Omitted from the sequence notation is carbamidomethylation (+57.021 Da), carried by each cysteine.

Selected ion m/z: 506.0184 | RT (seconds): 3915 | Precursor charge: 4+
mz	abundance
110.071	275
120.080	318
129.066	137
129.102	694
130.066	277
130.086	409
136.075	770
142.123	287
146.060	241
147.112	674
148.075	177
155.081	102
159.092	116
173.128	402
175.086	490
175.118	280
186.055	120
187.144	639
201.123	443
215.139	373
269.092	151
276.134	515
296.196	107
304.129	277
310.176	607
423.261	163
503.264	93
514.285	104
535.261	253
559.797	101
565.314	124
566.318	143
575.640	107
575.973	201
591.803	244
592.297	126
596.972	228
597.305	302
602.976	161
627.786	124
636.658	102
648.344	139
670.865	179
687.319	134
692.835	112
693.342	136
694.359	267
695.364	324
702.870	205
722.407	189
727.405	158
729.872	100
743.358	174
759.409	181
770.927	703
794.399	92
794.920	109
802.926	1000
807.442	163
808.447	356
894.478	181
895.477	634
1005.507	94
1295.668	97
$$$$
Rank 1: ITW(ox)SIIREHM(ox)GEILYK (moderate); or ITW(ox)SIIREH(ox)MGEILYK (very low)
Localization is not certain.
Protein: V-type proton ATPase catalytic subunit A (Atp6v1a, P50516); Taxon: Mus musculus; Precursor neutral mass: 2020.044 Da
Annotation for the leading candidate: imm(H) = 110.071 | y(1)-H2O = 129.102 | y(1)-NH3 = 130.086 | imm(Y) = 136.075 | y(1) = 147.112 | imm(W) = 159.092 | a(2) = 187.144 | b(2) = 215.139 | y(2) = 310.176 | y(3) = 423.261 | y(14)^3+ = 602.976 | y(15)^3+ = 636.658 | y(11)-CH4SO^2+ = 670.865 | y(11)-NH3^2+ = 694.359 | y(11)^2+ = 702.870 | y(6) = 722.407 | y(12)-CH4SO^2+ = 727.405 | b(12)^2+ = 743.358 | y(12)^2+ = 759.409 | y(13)-CH4SO^2+ = 770.927 | y(13)^2+ = 802.926

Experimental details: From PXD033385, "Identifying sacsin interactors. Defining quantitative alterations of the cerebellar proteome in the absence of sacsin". Species listed for the study: Homo sapiens and Mus musculus. Recorded for this sample: strain: C57BL/6; material: cerebellum; genotype: wild type; extract: whole tissue lysate (8 M urea); method: Orbitrap Exploris 480. Proteins were subjected to digestion with trypsin. Fragmentation method: HCD.